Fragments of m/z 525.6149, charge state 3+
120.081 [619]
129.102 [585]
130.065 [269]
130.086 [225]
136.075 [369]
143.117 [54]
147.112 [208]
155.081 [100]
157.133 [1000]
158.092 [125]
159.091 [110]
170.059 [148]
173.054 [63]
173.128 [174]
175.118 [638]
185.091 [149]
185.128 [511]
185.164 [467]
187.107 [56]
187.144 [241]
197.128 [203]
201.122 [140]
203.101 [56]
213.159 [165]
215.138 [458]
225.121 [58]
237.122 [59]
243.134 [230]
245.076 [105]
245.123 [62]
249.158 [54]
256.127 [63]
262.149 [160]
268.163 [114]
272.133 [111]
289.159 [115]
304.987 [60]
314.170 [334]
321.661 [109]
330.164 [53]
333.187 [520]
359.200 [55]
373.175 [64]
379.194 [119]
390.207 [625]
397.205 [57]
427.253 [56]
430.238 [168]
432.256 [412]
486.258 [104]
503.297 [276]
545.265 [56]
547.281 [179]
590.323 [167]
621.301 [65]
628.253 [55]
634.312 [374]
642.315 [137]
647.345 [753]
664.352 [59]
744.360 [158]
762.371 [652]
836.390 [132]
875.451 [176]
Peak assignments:
175.118 y1
289.159 y2
390.207 y3
503.297 y4
590.323 y5
647.345 y6
762.371 y7
875.451 y8
185.128 b2
314.170 b3
427.253 b4
158.092 y1-NH3
272.133 y2-NH3
744.360 y7-H2O
373.175 y7-NH3²⁺
157.133 a2
173.054 internal DG
173.128 internal SL-CO
185.091 internal TT-H2O
187.144 internal TL-CO
197.128 internal TL-H2O
201.122 internal SL
203.101 internal TT
215.138 internal TL
225.121 internal IE-H2O
243.134 internal IE
330.164 internal TLD
Putative IDs:
- AIELATTLDGSLTNR	99%
Mods: none; Molecular formula: C66H115N19O25; Calculated monoisotopic mass: 1573.8312 Da; Share of listed intensity explained: 53%; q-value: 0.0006; Protein match: N-alpha-acetyltransferase 15, NatA auxiliary subunit (Naa15, Q80UM3); Organism: Mus musculus; Observed mass: 1573.823 Da; Residues the ladder does not order: A1-I2, A5-T7

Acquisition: Organism of origin: Mus musculus. Sample details: material: male germ cells; fraction: fraction 2. The peptides result from digestion with trypsin. MS instrument: Q Exactive HF | fragmentation: HCD.